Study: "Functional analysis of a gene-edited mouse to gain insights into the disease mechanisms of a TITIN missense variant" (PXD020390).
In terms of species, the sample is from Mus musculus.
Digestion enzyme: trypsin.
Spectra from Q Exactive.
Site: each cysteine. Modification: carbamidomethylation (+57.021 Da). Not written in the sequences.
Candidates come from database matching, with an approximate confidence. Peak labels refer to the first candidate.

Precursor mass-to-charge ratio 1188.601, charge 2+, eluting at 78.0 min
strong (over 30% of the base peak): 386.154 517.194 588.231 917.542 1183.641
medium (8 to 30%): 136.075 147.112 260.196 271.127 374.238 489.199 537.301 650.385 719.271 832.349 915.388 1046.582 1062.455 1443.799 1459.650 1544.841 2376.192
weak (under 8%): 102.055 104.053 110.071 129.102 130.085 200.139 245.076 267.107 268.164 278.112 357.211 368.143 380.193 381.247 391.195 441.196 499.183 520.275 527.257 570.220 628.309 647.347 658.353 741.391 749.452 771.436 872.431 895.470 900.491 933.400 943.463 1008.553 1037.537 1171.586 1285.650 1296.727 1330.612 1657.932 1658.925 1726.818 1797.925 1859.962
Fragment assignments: 147.112 y1 +K | 260.196 y2 +L | 374.238 y3 +N | 537.301 y4 +Y | 650.385 y5 +L | 749.452 y6 +V | 917.542 y8 +PA | 1046.582 y9 +E | 1183.641 y10 +H | 1296.727 y11 +L | 1443.799 y12 +F | 1544.841 y13 +T | 1657.932 y14 +L | 271.127 b2 +[+27.9949]-IE | 386.154 b3 +D | 517.194 b4 +M | 588.231 b5 +A | 719.271 b6 +M | 832.349 b7 +L | 933.400 b8 +T | 1330.612 b11 +FLH | 1459.650 b12 +E | 1726.818 b15 +PAV | 129.102 y1-18 | 130.085 y1-17 | 357.211 y3-17 | 520.275 y4-17 | 368.143 b3-18 | 499.183 b4-18 | 570.220 b5-18 | 915.388 b8-18 | 1062.455 b9-18 | 489.199 a4 | 2376.192 prec | 245.076 int. ED | 267.107 int. HE | 268.164 int. PAV | 278.112 int. YN | 380.193 int. LHE | 381.247 int. PAVL | 391.195 int. LYN | 527.257 int. FLHE | 658.353 int. PAVLYN | 102.055 imm(E) | 104.053 imm(M) | 110.071 imm(H) | 136.075 imm(Y) | 1658.925 y14 M+1
ID: [+27.9949]-IEDMAMLTFLHEPAVLYNLK
Confidence in the match: fairly high, 90%
Formula: C109H170N24O31S2 | Calculated monoisotopic mass: 2375.1905 Da | Explained intensity: 89% | Backbone bonds with an ion: 17 of 19 | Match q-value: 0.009 | Neutral mass: 2375.187 Da | Order not fixed by the main ion series: I1-E2, P13-A14